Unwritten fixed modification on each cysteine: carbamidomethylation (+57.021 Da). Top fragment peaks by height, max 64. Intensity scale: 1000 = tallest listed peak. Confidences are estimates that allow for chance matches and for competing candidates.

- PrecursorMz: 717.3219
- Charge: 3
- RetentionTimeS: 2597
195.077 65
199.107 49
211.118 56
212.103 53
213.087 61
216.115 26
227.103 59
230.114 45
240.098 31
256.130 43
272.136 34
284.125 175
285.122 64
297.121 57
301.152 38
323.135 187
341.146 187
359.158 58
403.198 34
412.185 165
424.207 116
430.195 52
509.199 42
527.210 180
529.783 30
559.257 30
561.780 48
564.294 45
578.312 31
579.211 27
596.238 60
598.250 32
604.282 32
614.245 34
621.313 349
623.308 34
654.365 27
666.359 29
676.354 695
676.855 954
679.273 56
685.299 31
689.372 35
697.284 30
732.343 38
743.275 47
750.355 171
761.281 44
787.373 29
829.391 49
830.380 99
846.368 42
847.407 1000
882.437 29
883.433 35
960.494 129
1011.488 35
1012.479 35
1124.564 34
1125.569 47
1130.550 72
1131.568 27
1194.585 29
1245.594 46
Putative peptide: ETQAPGEQDSM[+15.9949]LPEGFQNR
Reliability: 90%
Competing matches: none close
Mods: oxidation on M11
Elemental formula: C88H136N26O35S
Error: +2.6 ppm
Explained intensity: 47%
Bonds covered: 7 of 18
Protein: Inactive rhomboid protein 2 (RHBDF2, Q6PJF5)
Peaks accounted for: [(847.407, "y7"), (621.313, "y5"), (341.146, "b3-H2O"), (527.210, "internal PGEQD"), (284.125, "internal PGE"), (750.355, "y6"), (412.185, "b4-H2O"), (960.494, "y8"), (424.207, "y7^2"), (830.380, "y7-NH3"), (213.087, "b2-H2O"), (359.158, "b3"), (430.195, "b4"), (829.391, "y7-H2O"), (1245.594, "y11-CH4SO"), (564.294, "y4"), (301.152, "internal TQA"), (732.343, "y6-H2O"), (272.136, "y2-NH3"), (614.245, "internal PGEQDS"), (604.282, "y5-NH3")]

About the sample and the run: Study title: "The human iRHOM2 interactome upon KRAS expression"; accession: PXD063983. Species of origin: Homo sapiens. Sample details: material: cells (anti-HA immunoprecipitate); genotype: HA-iRhom2 wild type; treatment: GFP control; medium: DMEM high glucose with 10% FBS; extract: anti-HA pull-down, on-bead tryptic digest. Digestion enzyme: trypsin. Data were collected with HCD fragmentation on Q Exactive.